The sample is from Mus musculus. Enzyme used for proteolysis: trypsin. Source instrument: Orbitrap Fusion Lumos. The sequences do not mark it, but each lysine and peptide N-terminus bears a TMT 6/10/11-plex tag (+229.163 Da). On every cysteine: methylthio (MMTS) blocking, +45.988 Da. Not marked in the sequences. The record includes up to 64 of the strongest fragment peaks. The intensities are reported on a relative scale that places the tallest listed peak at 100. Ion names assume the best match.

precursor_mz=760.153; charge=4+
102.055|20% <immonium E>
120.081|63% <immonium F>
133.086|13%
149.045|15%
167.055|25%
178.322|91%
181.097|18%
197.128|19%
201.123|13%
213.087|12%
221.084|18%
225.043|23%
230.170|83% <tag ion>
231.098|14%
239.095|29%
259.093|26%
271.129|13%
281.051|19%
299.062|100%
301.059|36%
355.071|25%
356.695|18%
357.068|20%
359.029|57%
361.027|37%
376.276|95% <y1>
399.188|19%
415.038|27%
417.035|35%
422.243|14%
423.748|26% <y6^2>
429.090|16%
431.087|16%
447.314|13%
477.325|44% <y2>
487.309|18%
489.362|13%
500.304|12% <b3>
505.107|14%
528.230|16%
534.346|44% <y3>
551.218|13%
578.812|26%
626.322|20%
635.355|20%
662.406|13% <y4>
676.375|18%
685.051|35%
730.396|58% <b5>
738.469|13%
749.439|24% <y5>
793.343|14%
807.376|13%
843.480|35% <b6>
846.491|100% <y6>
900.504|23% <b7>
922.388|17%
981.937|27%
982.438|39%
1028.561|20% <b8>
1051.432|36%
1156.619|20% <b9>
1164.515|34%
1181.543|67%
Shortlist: {"AAQTELGQQILADFEEAFPSQGTK": "confident"}
Modified residues: only the fixed ones
Formula: C129[13C]8H215N31[15N]2O44
Calculated mass: 3036.5810 Da
Cleavages seen: 12 of 23
Organism: Mus musculus
Measured neutral mass: 3036.583 Da
Residues the ladder does not order: A1-Q3, T4-E5, I10-F18